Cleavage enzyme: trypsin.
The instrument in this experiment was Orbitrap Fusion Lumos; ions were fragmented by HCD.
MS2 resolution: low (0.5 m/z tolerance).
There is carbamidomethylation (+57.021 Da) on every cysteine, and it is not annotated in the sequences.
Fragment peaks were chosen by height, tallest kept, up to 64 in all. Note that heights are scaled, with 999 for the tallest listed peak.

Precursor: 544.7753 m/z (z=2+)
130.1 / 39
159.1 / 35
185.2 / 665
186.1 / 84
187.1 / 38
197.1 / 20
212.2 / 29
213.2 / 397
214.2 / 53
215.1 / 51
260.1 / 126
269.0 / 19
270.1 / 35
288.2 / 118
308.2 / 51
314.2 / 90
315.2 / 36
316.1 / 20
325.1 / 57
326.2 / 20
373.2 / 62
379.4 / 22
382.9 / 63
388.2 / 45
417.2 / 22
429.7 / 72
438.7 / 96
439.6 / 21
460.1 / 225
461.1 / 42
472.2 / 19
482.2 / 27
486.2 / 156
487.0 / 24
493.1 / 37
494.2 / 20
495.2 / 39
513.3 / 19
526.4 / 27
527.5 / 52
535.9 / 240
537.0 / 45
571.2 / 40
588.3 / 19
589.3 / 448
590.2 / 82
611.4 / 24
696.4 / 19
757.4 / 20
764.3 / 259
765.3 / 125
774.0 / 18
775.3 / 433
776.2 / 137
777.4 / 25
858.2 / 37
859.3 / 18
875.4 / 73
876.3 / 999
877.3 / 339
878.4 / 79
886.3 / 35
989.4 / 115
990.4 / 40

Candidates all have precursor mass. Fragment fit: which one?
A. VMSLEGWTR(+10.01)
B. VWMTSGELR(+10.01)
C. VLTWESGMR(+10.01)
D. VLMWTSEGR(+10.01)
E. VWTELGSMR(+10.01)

C
b and y ions with a match: 6 for A, 5 for B, 13 for C, 7 for D and 5 for E.

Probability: 99%
Peak identities:
159.1,imm. W
185.2,y1 or a2
213.2,b2
314.2,b3
373.2,y3
388.2,y6^2
438.7,y7^2
460.1,y4
461.1,y4 13C
482.2,b4-18
486.2,y8-18^2
495.2,y8^2
535.9,prec-18^2
571.2,y5-18
589.3,y5
590.2,y5 13C
611.4,b5-18
757.4,y6-18
775.3,y6
776.2,y6 13C
876.3,y7
877.3,y7 13C
886.3,b8-18
989.4,y8
990.4,y8 13C